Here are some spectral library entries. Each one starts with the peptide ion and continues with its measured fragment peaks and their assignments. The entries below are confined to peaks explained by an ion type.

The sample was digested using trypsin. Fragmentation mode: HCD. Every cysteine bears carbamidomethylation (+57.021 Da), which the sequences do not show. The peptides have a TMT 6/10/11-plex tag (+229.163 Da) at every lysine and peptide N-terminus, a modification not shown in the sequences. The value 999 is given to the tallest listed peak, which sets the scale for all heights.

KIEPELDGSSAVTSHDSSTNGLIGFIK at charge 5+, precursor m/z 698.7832
{110.071, 362} = Imm-H
{120.080, 477} = Imm-F
{230.169, 786} = tag ion
{376.274, 999} = y1
{415.279, 256} = b3^2
{489.357, 554} = y2
{528.326, 230} = b5^2
{584.867, 120} = b6^2
{636.423, 164} = y3
{642.380, 309} = b7^2
{670.891, 119} = b8^2
{693.445, 619} = y4
{709.039, 239} = b16^3
{714.407, 124} = b9^2
{738.050, 161} = b17^3
{748.917, 161} = b10-H2O^2
{757.923, 144} = b10^2
{784.434, 129} = b11-H2O^2
{793.440, 189} = b11^2
{806.528, 119} = y5
{829.547, 89} = b3
{838.755, 96} = b20^3
{842.972, 157} = b12^2
{857.763, 348} = b21^3
{893.498, 91} = b13^2
Certainty: high

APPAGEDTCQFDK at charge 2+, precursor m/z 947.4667
{141.101, 58} = internal PA-CO
{169.096, 45} = internal PA
{195.111, 37} = internal PP
{226.117, 34} = internal PAG
{230.169, 999} = tag ion
{266.148, 54} = internal PPA
{273.210, 434} = a1
{301.205, 539} = b1
{323.170, 30} = internal PPAG
{355.159, 51} = internal PAGE
{376.273, 522} = y1
{398.257, 87} = b2
{452.211, 63} = internal PPAGE
{470.184, 73} = internal PAGED
{491.299, 147} = y2
{538.351, 29} = a4
{566.345, 36} = b4
{567.236, 148} = internal PPAGED
{638.366, 204} = y3
{748.841, 135} = y11^2
{749.397, 40} = y4-NH3
{766.423, 134} = y4
{797.367, 468} = y12^2
{867.432, 74} = b7
{926.451, 126} = y5
{1027.499, 222} = y6
{1142.525, 122} = y7
{1271.566, 30} = y8
{1328.588, 119} = y9
{1399.624, 133} = y10
{1496.675, 186} = y11
{1518.655, 34} = b12
{1575.719, 43} = y12-H2O
{1593.727, 270} = y12
Certainty: high

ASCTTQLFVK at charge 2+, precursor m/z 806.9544
{120.080, 54} = Imm-F
{230.112, 41} = internal TQ
{230.169, 999} = tag ion
{248.068, 31} = internal SC
{273.211, 300} = a1
{301.206, 310} = b1
{331.159, 48} = internal TTQ
{343.195, 35} = internal TQL
{360.242, 58} = a2
{376.273, 635} = y1
{388.237, 167} = b2
{475.342, 310} = y2
{520.272, 139} = a3
{530.257, 29} = b3-H2O
{548.266, 198} = b3
{621.319, 153} = a4
{622.408, 424} = y3
{631.306, 33} = b4-H2O
{649.313, 225} = b4
{722.365, 118} = a5
{732.347, 85} = b5-H2O
{735.491, 309} = y4
{750.359, 272} = b5
{797.949, 60} = p-H2O^2
{846.523, 40} = y5-NH3
{850.422, 205} = a6
{860.407, 98} = b6-H2O
{863.550, 142} = y5
{878.417, 678} = b6
{963.502, 118} = a7
{964.594, 141} = y6
{991.499, 540} = b7
{1065.643, 91} = y7
{1110.576, 106} = a8
{1138.568, 397} = b8
{1209.645, 44} = a9
{1225.675, 81} = y8
{1237.635, 145} = b9
{1312.705, 141} = y9
Certainty: high